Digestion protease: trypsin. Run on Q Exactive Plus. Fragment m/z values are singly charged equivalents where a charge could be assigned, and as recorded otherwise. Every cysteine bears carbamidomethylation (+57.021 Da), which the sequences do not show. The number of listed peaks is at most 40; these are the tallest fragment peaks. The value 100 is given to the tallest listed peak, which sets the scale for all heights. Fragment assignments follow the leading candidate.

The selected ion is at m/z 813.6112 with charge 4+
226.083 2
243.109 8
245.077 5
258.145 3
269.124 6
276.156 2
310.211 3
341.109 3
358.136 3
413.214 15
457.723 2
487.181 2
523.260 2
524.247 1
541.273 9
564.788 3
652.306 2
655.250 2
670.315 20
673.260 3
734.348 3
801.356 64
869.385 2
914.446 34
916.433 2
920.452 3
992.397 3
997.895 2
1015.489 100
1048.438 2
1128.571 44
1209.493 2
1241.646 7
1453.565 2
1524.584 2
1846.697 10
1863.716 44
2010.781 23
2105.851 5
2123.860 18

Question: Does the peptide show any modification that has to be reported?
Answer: No, nothing to report.

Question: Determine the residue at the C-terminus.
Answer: Lysine (K)

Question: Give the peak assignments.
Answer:
- 226.083: b3-NH3
- 243.109: b3
- 245.077: internal DE
- 258.145: y2-H2O
- 276.156: y2
- 341.109: b4-NH3
- 358.136: b4
- 413.214: y3
- 457.723: y7++
- 487.181: b5
- 523.260: y4-H2O
- 524.247: y4-NH3
- 541.273: y4
- 564.788: y9++
- 652.306: y5-H2O
- 670.315: y5
- 801.356: y6
- 914.446: y7
- 1015.489: y8
- 1128.571: y9
- 1241.646: y10
- 1846.697: b17-NH3
- 1863.716: b17
- 2010.781: b18
- 2105.851: b19-H2O
- 2123.860: b19

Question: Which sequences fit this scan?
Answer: {"GNADEADEKYHDMGTNDFLITLMEQHEK": 0.99}

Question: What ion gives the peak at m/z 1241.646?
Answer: m/z 1241.646 = y10; the last 10 residues (LITLMEQHEK), charge 1+.

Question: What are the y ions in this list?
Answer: y2, y3, y4, y5, y6, y7, y8, y9 and y10.

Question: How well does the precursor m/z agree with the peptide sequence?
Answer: Calc. m/z 813.6119, error -0.8 ppm.

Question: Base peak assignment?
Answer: The peak at m/z 1015.489 is y8: the last 8 residues (TLMEQHEK), charge 1+.